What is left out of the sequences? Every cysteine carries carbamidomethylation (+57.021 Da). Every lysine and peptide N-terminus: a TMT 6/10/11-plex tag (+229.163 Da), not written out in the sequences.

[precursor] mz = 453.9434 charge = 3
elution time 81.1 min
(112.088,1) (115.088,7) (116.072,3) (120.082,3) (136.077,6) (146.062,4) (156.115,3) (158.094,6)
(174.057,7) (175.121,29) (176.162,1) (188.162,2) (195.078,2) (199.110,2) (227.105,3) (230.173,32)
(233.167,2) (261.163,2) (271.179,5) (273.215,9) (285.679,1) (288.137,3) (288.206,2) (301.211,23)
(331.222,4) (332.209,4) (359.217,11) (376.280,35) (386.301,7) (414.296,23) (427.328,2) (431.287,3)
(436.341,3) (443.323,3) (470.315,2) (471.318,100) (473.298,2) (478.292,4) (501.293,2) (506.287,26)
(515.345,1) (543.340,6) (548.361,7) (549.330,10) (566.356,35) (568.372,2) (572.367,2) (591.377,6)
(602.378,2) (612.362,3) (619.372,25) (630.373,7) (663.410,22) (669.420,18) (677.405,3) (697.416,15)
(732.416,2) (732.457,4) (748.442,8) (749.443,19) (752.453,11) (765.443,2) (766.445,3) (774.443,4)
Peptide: ALGPEPW(+3.99)K
Probability correct: 90%
Monoisotopic mass: 1358.7964 Da; Precursor error: +8.8 ppm; Share of listed intensity explained: 58%; Cleavages seen: 7 of 7; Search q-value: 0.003; Protein: Glycine--tRNA ligase alpha subunit (glyQ, B8FUJ1); Residues: 42-49; Organism: Desulfitobacterium hafniense; Neutral mass: 1358.808 Da; Order not fixed by the main ion series: none
Marked peaks: 376.280 is y1; 566.356 is y2; 663.410 is y3; 332.209 is y3^2; 301.211 is b1; 414.296 is b2; 471.318 is b3; 568.372 is b4; 697.416 is b5; 549.330 is y2-NH3; 774.443 is y4-H2O; 273.215 is a1; 386.301 is a2; 443.323 is a3; 669.420 is a5; 199.110 is internal PE-CO; 227.105 is internal PE; 288.137 is internal PW(+3.99); 230.173 is cleaved tag

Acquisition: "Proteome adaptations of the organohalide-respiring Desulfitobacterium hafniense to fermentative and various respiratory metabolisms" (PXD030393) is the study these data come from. Taxonomy: Desulfitobacterium hafniense DCB-2. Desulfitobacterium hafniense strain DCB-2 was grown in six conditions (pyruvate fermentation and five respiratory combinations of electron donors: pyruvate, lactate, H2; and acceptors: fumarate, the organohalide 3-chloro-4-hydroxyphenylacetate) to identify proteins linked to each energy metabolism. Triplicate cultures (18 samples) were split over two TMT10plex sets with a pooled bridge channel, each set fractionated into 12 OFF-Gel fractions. Digestion protease: trypsin. Instrument and fragmentation method: Orbitrap Fusion Lumos, HCD.